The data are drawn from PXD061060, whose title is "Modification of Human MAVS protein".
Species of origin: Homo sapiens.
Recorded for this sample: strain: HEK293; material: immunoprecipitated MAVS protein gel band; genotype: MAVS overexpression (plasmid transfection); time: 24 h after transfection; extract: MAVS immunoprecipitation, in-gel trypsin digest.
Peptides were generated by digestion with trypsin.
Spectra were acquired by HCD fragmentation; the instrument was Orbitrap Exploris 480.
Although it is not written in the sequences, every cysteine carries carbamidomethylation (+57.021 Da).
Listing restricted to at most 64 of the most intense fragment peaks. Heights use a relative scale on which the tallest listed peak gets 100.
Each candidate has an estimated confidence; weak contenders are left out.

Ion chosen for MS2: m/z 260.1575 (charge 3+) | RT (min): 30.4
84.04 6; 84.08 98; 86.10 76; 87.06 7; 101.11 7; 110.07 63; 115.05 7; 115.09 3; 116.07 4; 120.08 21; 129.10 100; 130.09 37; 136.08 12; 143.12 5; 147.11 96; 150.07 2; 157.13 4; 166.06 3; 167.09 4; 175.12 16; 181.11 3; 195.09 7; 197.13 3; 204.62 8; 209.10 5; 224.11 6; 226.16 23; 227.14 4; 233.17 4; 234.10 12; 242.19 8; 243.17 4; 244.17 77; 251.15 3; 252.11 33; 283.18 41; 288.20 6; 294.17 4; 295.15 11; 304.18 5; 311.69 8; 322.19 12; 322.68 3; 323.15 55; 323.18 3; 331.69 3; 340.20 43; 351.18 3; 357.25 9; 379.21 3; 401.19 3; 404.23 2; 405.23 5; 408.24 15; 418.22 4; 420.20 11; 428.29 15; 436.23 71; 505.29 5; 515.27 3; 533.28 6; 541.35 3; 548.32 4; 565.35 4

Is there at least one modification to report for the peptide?
Negative.

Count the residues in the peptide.
Its length is 8 residues.

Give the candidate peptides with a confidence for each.
#1 VGGHALPK - 99%

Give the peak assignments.
ion	m/z
Imm-K-NH3	84.08
Imm-L/I	86.10
internal GG-CO	87.06
Imm-K	101.11
Imm-H	110.07
internal GG	115.05
a(2)	129.10
y(1)-NH3	130.09
y(1)	147.11
internal GH-CO	167.09
internal HA-CO	181.11
internal GH	195.09
internal HA	209.10
y(2)-H2O	226.16
y(2)-NH3	227.14
y(2)	244.17
internal GGH	252.11
y(5)++	283.18
y(6)++	311.69
internal HAL	322.19
internal GGHA	323.15
a(4)	323.18
y(7)++	340.20
b(4)	351.18
y(3)	357.25
internal GHAL	379.21
y(4)	428.29
y(5)-NH3	548.32
y(5)	565.35

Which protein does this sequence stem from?
Conserved oligomeric Golgi complex subunit 1 (COG1, Q8WTW3), residues 759 to 766.

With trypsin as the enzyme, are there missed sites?
No site was missed.

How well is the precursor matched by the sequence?
m/z calculated: 260.1572. Resulting error: +1.2 ppm.